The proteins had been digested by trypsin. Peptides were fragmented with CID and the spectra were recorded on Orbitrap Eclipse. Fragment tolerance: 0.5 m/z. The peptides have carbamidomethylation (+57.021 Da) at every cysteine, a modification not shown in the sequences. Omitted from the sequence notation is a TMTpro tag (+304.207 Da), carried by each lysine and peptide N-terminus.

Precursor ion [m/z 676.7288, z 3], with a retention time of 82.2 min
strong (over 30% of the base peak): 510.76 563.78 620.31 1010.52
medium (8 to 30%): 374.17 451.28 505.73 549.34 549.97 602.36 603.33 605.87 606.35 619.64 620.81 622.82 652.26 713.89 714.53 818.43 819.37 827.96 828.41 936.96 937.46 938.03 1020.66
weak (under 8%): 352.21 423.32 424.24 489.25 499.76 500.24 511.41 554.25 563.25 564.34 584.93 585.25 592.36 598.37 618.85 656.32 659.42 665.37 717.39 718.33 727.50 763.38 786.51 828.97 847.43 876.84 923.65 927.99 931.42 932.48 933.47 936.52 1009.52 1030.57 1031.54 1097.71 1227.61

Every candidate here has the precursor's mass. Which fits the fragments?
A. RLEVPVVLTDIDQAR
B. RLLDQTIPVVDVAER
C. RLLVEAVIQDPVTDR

Option A: RLEVPVVLTDIDQAR. Number of matched b and y ions: 17 for A, 6 for B and 4 for C.

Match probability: 0.99
Marked peaks: 374.17 [y3], 489.25 [y4], 602.36 [y5], 717.39 [y6], 818.43 [y7], 931.42 [y8], 1030.57 [y9], 1097.71 [b7], 549.34 [b7²⁺], 605.87 [b8²⁺], 713.89 [b10²⁺], 828.41 [b12²⁺], 718.33 [y6+i], 932.48 [y8+i], 1031.54 [y9+i]